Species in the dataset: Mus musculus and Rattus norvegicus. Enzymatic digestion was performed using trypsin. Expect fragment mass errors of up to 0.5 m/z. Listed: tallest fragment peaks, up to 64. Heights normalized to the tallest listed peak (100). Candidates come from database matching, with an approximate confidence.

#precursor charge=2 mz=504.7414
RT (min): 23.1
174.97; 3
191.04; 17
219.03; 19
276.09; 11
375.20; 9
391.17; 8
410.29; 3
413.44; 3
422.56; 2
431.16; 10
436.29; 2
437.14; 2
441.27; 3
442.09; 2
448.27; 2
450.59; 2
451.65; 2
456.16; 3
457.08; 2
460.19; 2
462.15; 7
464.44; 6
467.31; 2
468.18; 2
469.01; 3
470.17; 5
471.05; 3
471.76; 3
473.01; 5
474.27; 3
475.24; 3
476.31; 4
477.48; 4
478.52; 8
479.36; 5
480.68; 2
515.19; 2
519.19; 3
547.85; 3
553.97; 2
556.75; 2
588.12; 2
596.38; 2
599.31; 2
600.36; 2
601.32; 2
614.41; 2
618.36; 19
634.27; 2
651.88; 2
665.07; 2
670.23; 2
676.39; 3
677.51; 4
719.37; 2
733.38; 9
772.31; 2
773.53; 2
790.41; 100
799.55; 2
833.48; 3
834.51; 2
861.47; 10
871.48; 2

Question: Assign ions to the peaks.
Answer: 375.20 y3 | 618.36 y5 | 733.38 y6 | 790.41 y7 | 861.47 y8 | 431.16 y8²⁺ | 219.03 b2 | 391.17 b4 | 519.19 b5 | 600.36 y5-H2O | 191.04 a2 | 276.09 b3 or y2

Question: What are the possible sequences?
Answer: FAGDQDVTR
Probability correct: 99%

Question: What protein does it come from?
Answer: Cerebellin-1 (Cbln1, Q9R171, Mus musculus), residues 142 to 150 (shared; other genes: 3).